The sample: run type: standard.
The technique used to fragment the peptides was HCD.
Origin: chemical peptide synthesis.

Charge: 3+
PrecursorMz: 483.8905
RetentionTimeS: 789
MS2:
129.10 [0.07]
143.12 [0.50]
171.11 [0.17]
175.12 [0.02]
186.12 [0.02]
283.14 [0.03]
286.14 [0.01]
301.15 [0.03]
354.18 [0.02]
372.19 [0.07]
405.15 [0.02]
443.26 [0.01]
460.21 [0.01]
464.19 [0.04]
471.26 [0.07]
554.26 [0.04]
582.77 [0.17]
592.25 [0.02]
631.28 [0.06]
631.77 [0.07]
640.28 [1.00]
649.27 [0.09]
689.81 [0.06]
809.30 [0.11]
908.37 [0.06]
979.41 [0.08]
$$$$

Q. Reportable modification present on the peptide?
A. Yes. To report: carbamidomethylation on C8 and carbamidomethylation on C11.

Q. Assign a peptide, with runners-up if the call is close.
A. AVDGKAVC(cam)GQC(cam)ER
Confidence in the match: 99%

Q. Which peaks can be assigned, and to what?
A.
143.12 a2
171.11 b2
175.12 y1
186.12 int GK
286.14 b3
301.15 int DGK
372.19 int DGKA
405.15 y6 2+
443.26 a5
460.21 y12 3+
464.19 y3
471.26 b5
554.26 y9 2+
582.77 y10 2+
592.25 y4
631.28 y11-H2O 2+
631.77 y11-NH3 2+
640.28 y11 2+
649.27 y5
689.81 y12 2+
809.30 y6
908.37 y7
979.41 y8